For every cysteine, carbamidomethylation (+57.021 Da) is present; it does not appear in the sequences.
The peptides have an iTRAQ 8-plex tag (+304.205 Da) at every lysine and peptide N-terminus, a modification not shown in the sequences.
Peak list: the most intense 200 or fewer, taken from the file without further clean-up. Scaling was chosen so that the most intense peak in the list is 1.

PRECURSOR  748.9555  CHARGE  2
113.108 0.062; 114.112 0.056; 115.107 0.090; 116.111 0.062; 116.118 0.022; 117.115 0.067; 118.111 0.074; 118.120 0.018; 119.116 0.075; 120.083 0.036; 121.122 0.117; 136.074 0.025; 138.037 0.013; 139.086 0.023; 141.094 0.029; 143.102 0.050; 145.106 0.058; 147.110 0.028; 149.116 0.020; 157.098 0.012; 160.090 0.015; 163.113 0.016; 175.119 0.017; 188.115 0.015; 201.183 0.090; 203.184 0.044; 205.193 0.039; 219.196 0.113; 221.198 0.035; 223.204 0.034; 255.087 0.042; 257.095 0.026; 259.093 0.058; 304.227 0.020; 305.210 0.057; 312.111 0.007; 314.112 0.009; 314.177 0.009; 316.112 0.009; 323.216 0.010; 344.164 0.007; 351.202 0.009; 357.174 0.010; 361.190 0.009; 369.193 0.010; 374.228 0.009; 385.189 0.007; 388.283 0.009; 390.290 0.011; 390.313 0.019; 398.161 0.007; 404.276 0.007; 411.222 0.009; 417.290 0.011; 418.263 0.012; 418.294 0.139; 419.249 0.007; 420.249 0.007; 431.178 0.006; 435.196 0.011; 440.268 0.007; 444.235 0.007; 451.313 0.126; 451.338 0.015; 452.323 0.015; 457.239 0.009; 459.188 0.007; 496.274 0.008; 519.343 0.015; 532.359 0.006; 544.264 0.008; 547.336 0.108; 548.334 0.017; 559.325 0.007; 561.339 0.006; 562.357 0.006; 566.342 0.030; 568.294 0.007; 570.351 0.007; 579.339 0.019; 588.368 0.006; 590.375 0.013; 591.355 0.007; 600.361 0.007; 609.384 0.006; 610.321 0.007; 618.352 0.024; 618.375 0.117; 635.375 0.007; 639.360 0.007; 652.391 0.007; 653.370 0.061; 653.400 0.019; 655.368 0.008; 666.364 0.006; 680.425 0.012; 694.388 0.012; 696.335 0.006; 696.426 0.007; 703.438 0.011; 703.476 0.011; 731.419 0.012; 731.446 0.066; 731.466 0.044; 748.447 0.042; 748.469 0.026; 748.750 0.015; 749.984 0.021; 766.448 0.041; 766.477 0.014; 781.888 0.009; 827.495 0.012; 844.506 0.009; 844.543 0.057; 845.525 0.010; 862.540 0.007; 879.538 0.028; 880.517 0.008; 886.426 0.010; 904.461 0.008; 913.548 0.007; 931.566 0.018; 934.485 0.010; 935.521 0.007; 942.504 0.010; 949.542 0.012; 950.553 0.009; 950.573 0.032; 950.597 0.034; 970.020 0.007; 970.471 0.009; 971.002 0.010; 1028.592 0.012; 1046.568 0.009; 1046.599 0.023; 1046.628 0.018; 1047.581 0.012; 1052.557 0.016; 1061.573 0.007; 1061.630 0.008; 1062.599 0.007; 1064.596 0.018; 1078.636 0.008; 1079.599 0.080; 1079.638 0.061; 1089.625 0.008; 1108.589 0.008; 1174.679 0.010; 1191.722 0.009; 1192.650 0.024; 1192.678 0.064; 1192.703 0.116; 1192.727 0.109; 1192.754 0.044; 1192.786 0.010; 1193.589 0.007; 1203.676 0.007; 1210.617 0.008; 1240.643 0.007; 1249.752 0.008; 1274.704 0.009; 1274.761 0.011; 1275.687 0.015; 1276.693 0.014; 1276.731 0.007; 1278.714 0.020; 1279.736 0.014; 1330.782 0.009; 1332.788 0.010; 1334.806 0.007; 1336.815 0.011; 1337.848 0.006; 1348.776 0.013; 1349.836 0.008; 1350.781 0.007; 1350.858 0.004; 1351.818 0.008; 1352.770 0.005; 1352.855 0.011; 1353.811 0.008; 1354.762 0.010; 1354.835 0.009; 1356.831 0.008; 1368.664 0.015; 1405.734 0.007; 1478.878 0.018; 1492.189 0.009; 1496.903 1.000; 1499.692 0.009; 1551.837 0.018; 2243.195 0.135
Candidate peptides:
* IEALLSDK [very high, 99%]
Modified residues: only the fixed ones
Formula: C53[13C]14H117N15[15N]2O20
Taxon: Arachis hypogaea
Precursor neutral mass: 1495.896 Da
Fragment matches:
113.11  reporter
114.11  reporter
115.11  reporter
116.11  reporter
116.12  reporter
117.12  reporter
118.11  reporter
118.12  reporter
119.12  reporter
121.12  reporter
305.21  cleaved tag
418.29  b1
440.27  y5++
451.31  y1
519.34  a2
547.34  b2
548.33  y2-H2O
566.34  y2
590.38  a3
600.36  b3-H2O
618.38  b3
635.38  y3-H2O
653.37  y3
731.47  b4
748.45  y4-H2O
766.45  y4
844.54  b5
879.54  y5
913.55  b6-H2O
931.57  b6
950.57  y6
1028.59  b7-H2O
1046.60  b7
1062.60  y7-NH3
1079.64  y7
1496.90  prec

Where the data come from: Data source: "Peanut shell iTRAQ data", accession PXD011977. Taxon: Arachis hypogaea. Experimental condition: run type: fraction series; material: shell; extract: high-pH reversed-phase peptide fraction; itraq channels: mixed treatment conditions. The protease used was trypsin. The instrument used was TripleTOF 5600.